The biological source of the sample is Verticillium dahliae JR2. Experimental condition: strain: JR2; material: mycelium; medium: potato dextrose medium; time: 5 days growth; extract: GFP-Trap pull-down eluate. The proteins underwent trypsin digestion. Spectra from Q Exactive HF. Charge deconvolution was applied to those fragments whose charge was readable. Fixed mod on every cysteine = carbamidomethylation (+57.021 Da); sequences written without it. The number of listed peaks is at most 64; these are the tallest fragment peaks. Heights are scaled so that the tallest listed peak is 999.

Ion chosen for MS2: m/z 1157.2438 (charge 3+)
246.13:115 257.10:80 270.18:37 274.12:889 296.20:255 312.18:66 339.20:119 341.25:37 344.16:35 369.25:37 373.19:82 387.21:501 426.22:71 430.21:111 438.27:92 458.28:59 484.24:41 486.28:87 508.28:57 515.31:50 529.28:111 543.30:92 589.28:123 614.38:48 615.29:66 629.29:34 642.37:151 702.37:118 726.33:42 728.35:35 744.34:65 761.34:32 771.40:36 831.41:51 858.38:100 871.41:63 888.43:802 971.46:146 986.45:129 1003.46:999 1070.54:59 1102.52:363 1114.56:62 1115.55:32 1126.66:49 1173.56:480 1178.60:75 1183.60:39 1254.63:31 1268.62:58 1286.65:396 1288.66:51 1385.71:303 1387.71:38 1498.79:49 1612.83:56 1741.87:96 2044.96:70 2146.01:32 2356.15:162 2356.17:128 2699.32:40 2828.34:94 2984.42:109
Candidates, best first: {"LCIVGVESGAQPLTSTDENIVLAVN(deam)GEIYNHR": "secure, 99%"}
Modified residues: deamidation on N25
Monoisotopic mass: 3468.7195 Da
Precursor mass error: -2.9 ppm
Explained intensity: 80%
Bond coverage: 23 of 31
Protein's organism: Verticillium dahliae
Observed mass: 3468.710 Da
Peak labels: 312.18 -> y2 +HR, 426.22 -> y3 +N, 589.28 -> y4 +Y, 702.37 -> y5 +I, 831.41 -> y6 +E, 888.43 -> y7 +G, 1003.46 -> y8 +N(deam), 1102.52 -> y9 +V, 1173.56 -> y10 +A, 1286.65 -> y11 +L, 1385.71 -> y12 +V, 1498.79 -> y13 +I, 1612.83 -> y14 +N, 1741.87 -> y15 +E, 2044.96 -> y18 +STD, 2146.01 -> y19 +T, 2356.17 -> y21 +PL, 1178.60 -> y21++, 2699.32 -> y25, 2828.34 -> y26 +E, 2984.42 -> y28 +GV, 274.12 -> b2 +LC, 387.21 -> b3 +I, 486.28 -> b4 +V, 543.30 -> b5 +G, 642.37 -> b6 +V, 771.40 -> b7 +E, 1114.56 -> b11, 871.41 -> y7-NH3, 1268.62 -> y11-H2O, 246.13 -> a2, 458.28 -> a4, 270.18 -> internal-IVG, 339.20 -> internal-QPL, 344.16 -> internal-SGAQ, 369.25 -> internal-IVGV, 373.19 -> internal-CIV, 430.21 -> internal-CIVG, 615.29 -> internal-PLTSTD